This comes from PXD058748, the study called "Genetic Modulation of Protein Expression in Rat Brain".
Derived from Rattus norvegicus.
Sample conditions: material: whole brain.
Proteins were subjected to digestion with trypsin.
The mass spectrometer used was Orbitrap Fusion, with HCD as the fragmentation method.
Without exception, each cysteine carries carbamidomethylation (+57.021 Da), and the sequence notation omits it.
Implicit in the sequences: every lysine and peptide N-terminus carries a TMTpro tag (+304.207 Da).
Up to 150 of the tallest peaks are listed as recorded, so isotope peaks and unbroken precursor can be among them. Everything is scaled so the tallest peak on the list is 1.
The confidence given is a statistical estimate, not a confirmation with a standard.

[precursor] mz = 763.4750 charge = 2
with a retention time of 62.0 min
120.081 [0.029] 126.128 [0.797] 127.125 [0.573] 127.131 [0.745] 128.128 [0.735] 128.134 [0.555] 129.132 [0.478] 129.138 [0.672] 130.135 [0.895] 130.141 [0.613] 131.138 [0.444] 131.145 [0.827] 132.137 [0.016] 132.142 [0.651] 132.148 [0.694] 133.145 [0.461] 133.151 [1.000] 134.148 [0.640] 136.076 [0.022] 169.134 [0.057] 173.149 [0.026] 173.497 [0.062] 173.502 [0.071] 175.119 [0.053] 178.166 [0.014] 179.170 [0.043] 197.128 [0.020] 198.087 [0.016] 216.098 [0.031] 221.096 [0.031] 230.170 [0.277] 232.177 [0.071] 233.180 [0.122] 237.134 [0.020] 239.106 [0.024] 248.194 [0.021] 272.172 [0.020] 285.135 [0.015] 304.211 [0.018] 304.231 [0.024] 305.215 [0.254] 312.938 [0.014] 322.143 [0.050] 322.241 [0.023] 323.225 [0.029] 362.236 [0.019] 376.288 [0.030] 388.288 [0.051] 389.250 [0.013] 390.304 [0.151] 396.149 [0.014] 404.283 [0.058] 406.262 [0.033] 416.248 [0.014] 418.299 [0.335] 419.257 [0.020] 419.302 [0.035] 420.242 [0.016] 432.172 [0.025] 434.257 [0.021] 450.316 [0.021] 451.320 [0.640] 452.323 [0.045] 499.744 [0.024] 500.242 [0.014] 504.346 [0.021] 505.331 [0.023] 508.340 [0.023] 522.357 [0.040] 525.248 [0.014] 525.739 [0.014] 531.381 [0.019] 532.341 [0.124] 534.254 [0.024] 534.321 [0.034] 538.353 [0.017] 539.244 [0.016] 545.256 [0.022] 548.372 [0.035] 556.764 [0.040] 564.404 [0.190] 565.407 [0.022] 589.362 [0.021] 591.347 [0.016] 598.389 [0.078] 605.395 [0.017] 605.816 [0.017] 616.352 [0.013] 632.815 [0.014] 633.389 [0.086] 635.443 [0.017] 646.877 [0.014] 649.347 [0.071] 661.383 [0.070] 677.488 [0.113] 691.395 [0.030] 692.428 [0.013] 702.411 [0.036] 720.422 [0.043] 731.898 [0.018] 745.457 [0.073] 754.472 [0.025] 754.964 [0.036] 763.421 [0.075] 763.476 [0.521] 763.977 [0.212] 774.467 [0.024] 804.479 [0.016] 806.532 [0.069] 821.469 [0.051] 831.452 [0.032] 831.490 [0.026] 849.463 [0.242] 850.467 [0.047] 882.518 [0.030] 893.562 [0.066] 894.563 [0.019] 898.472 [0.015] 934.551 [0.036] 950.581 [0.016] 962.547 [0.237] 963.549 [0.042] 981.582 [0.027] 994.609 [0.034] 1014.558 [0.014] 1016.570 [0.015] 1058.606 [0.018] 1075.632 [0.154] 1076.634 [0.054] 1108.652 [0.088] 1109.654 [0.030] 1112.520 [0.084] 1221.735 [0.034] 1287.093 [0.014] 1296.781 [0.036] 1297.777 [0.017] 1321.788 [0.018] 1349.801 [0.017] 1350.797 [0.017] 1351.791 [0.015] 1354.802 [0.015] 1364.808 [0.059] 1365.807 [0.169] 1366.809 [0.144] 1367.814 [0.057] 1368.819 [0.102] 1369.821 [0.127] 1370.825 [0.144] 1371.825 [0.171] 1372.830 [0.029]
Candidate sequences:
1. LNTSELIK: 0.99
Modifications: only the fixed ones
Formula: C56[13C]14H122N12[15N]4O20
Calculated monoisotopic mass: 1524.9372 Da
Error: -1.2 ppm
Share of listed intensity explained: 80%
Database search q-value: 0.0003
Peak annotations: 126.128 (reporter ion), 127.125 (reporter ion), 127.131 (reporter ion), 128.128 (reporter ion), 128.134 (reporter ion), 129.132 (reporter ion), 129.138 (reporter ion), 130.135 (reporter ion), 130.141 (reporter ion), 131.138 (reporter ion), 131.145 (reporter ion), 132.137 (reporter ion), 132.142 (reporter ion), 132.148 (reporter ion), 133.145 (reporter ion), 133.151 (reporter ion), 134.148 (reporter ion), 198.087 (int. NT-H2O), 216.098 (int. NT), 305.215 (intact tag), 390.304 (a1), 418.299 (b1), 419.302 (b1 13C), 432.172 (int. NTSE), 451.320 (y1), 452.323 (y1 13C), 504.346 (a2), 532.341 (b2), 564.404 (y2), 565.407 (y2 13C), 605.395 (a3), 633.389 (b3), 677.488 (y3), 692.428 (a4), 702.411 (b4-H2O), 720.422 (b4), 754.472 (precursor-H2O++), 754.964 (precursor-NH3++), 763.476 (precursor++), 763.977 (precursor++ 13C), 806.532 (y4), 821.469 (a5), 831.452 (b5-H2O), 849.463 (b5), 850.467 (b5 13C), 893.562 (y5), 894.563 (y5 13C), 934.551 (a6), 962.547 (b6), 963.549 (b6 13C), 994.609 (y6), 1058.606 (b7-NH3), 1075.632 (b7), 1076.634 (b7 13C), 1108.652 (y7), 1109.654 (y7 13C)